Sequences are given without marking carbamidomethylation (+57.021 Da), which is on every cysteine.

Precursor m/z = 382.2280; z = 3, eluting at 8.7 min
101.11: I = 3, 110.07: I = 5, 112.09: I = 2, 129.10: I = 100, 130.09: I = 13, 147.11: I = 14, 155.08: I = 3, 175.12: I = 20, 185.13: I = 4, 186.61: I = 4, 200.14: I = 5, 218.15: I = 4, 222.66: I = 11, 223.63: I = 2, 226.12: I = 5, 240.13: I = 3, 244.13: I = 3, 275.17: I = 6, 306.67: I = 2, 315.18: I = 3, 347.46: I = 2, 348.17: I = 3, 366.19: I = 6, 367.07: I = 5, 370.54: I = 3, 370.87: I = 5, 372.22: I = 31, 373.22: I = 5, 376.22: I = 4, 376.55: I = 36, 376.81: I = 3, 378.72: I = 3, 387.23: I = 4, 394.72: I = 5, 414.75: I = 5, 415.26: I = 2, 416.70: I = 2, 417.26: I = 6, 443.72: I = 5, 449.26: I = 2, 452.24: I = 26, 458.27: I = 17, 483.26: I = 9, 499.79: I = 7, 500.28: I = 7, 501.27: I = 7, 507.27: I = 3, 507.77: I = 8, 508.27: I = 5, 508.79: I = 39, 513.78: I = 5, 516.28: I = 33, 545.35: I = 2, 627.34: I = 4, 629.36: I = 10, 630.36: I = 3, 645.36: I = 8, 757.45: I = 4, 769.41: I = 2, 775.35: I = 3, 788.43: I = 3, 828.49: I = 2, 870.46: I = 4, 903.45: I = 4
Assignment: KTSAKKEPGAK
Confidence: 0.99
PTMs: none | Calculated monoisotopic mass: 1143.6612 Da | Matched intensity: 62% | Backbone bonds with an ion: 10 of 10 | Taxon: Homo sapiens | Observed mass: 1143.662 Da | Order taken from the database: none
Peak labels: {"129.10": "y(1)-H2O", "508.79": "y(10)²⁺", "376.55": "prec-NH3³⁺", "372.22": "y(4)", "458.27": "y(9)²⁺", "147.11": "y(1)", "130.09": "y(1)-NH3", "629.36": "y(6)", "483.26": "y(5)-H2O", "501.27": "y(5)", "500.28": "y(10)-NH3²⁺", "499.79": "b(10)²⁺", "275.17": "y(3)", "200.14": "y(2)-H2O", "414.75": "y(8)²⁺", "226.12": "int(PGA)", "376.22": "prec-H2O³⁺", "387.23": "b(7)²⁺", "186.61": "y(4)²⁺", "218.15": "y(2)", "757.45": "y(7)", "378.72": "b(7)-NH3²⁺", "101.11": "a(1)", "315.18": "y(6)²⁺", "155.08": "int(PG)", "449.26": "y(9)-H2O²⁺", "306.67": "y(6)-NH3²⁺", "828.49": "y(8)"}

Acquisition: The biological source of the sample is Homo sapiens. The sample: strain: HCC1143; material: cells; extract: HLA class I bound peptides (immunoprecipitation); method: Q Exactive. Fragment ions were generated by HCD.